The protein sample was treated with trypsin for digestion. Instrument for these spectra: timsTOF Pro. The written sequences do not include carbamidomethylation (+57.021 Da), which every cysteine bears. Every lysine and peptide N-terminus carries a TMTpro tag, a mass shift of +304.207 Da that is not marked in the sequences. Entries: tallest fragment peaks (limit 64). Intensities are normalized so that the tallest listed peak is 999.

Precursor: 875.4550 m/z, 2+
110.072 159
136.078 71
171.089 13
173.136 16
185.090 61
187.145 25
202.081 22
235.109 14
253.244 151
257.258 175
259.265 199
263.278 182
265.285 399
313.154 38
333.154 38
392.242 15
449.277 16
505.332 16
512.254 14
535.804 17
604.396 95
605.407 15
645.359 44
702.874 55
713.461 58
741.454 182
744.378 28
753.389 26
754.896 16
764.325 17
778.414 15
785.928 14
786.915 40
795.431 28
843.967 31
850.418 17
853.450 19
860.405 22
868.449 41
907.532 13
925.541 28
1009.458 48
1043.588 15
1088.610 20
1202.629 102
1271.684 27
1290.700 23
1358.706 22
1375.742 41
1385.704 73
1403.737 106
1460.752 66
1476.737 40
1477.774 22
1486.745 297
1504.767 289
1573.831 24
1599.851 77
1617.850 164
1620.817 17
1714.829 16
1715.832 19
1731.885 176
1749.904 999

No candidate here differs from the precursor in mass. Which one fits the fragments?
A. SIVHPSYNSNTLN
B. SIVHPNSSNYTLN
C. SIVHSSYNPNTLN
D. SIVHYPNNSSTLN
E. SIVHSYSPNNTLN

A, namely SIVHPSYNSNTLN.

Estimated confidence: 0.99
Peak assignments: {"y9": 1009.458, "b1": 392.242, "b2": 505.332, "b3": 604.396, "b4": 741.454, "b6": 925.541, "b7": 1088.610, "b8": 1202.629, "b10": 1403.737, "b11": 1504.767, "b12": 1617.850, "b6-H2O": 907.532, "b7-H2O++": 535.804, "b9-H2O": 1271.684, "b10-H2O": 1385.704, "b11-H2O": 1486.745, "b11-NH3++": 744.378, "b12-H2O": 1599.851, "a4": 713.461, "prec": 1749.904, "imm. H": 110.072, "imm. Y": 136.078}